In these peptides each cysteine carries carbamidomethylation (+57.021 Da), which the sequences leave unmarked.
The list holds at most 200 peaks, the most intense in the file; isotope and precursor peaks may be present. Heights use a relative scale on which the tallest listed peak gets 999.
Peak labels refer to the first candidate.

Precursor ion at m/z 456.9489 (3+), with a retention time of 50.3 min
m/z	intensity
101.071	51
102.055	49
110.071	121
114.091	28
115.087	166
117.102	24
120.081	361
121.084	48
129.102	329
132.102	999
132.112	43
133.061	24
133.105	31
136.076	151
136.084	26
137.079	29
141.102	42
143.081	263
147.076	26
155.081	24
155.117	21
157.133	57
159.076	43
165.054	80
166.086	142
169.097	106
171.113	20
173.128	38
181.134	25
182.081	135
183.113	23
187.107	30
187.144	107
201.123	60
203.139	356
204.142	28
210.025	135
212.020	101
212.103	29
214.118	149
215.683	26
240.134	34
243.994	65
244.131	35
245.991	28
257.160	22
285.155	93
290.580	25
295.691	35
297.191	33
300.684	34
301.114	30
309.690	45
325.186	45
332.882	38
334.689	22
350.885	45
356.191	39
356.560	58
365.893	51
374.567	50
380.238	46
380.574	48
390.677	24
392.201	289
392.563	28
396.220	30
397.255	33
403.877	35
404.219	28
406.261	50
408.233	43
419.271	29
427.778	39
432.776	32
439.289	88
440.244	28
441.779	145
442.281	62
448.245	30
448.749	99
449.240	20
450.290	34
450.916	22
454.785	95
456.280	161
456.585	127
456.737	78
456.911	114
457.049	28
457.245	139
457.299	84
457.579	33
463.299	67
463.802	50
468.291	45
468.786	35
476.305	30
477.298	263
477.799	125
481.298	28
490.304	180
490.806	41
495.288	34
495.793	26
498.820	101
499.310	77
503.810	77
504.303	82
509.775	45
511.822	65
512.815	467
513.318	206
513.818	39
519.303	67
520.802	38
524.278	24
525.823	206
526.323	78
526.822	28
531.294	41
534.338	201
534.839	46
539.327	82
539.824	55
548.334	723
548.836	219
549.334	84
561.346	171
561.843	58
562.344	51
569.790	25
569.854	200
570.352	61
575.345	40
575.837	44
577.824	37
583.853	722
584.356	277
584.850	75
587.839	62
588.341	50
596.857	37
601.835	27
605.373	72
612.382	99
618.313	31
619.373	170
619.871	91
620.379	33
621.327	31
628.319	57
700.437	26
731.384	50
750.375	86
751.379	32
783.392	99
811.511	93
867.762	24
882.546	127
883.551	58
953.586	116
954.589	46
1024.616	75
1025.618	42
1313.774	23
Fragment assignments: y1 132.102; y2 203.139; b5 612.382; b7 811.511; b7++ 406.261; b8 882.546; b8++ 441.779; b9 953.586; b9++ 477.298; b10 1024.616; b10++ 512.815; b11++ 548.334; b12++ 583.853; b13++ 619.373; y1-H2O 114.091; b7-H2O++ 397.255; b8-H2O++ 432.776; b9-H2O++ 468.291; b9-NH3++ 468.786; b10-H2O++ 503.810; b10-NH3++ 504.303; b11-H2O++ 539.327; b12-NH3++ 575.345; internal-AA-CO 115.087; internal-AA 143.081; internal-AAA 214.118; internal-DK 244.131; internal-AAAA 285.155; y1 isotope 133.105; y2 isotope 204.142; b8++ isotope 442.281; b9++ isotope 477.799; b10++ isotope 513.318; b10++ 2nd isotope 513.818; b11-H2O++ isotope 539.824; b11++ isotope 548.836; b11++ 2nd isotope 549.334; b12++ isotope 584.356; b13++ isotope 619.871; b8 isotope 883.551; b9 isotope 954.589; b10 isotope 1025.618
Interpretation: KLRVDKAAAAAAAL (very high, 99%)
Theoretical neutral mass: 1367.8249 Da | Source protein: Large ribosomal subunit protein uL4 (RPL4, P36578) | Position in protein: 348-361 | Species: Homo sapiens | Termini: one end was not made by the enzyme

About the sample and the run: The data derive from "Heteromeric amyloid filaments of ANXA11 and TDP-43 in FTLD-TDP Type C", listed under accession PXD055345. Sample origin: Homo sapiens. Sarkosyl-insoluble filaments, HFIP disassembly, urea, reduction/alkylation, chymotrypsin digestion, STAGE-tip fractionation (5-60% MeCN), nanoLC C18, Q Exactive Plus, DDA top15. Proteolysis: chymotrypsin. The peptide ions were fragmented by HCD; the mass spectrometer was Q Exactive Plus.